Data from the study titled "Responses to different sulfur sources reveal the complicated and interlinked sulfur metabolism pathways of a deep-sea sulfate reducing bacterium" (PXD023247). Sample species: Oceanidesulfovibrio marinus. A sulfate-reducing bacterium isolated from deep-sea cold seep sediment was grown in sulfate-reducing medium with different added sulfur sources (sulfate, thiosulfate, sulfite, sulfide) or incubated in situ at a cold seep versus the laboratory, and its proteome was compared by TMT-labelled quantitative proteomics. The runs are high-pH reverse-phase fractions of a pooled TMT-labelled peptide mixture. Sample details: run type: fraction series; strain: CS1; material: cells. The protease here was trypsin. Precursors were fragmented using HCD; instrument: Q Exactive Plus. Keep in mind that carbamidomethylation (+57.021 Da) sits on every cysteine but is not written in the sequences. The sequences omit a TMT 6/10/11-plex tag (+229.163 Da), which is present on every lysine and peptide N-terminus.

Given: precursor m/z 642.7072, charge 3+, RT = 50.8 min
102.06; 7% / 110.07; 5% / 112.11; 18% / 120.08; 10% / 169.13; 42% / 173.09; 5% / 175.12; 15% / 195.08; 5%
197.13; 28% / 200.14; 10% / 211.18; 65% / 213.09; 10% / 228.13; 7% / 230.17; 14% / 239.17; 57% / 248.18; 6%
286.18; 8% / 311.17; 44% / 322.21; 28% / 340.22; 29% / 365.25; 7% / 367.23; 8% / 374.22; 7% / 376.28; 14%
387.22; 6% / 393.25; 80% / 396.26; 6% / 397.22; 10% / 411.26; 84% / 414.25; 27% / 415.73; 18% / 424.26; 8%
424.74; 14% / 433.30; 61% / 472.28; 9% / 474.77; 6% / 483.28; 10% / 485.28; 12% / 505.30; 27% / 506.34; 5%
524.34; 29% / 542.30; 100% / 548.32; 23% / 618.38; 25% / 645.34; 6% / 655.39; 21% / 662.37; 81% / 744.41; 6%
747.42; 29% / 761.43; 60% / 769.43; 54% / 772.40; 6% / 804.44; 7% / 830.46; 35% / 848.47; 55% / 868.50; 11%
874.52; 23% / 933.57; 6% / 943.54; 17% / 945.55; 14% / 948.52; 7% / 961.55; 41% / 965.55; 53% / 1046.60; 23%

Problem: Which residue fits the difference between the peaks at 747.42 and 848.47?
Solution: It works out to 101.05, which fits threonine (T) (residue mass 101.05).

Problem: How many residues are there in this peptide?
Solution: Number of residues: 16.

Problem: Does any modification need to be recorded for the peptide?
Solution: Nope.

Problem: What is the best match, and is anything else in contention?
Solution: FQIETLPVNIGAPAAR
Match probability: 99%
Not ruled out: none

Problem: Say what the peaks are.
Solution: 175.12 [y1], 414.25 [y4], 485.28 [y5], 542.30 [y6], 655.39 [y7], 769.43 [y8], 868.50 [y9], 965.55 [y10], 483.28 [y10^2], 505.30 [b2], 618.38 [b3], 747.42 [b4], 848.47 [b5], 961.55 [b6], 397.22 [y4-NH3], 948.52 [y10-NH3], 474.77 [y10-NH3^2], 830.46 [b5-H2O], 943.54 [b6-H2O], 933.57 [a6], 311.17 [int PVN], 411.26 [int TLPV], 424.26 [int LPVN], 102.06 [imm. E], 120.08 [imm. F], 230.17 [intact tag]

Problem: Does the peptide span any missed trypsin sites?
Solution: It has none.

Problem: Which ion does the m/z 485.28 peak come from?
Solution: The m/z 485.28 peak is y5, meaning the last 5 residues (APAAR), charge 1+.

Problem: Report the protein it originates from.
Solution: Glycosyltransferase family 2 protein (E8L03_01165, A0ABX6NBR4), residues 316 to 331 (not unique: other genes encoding it, 1).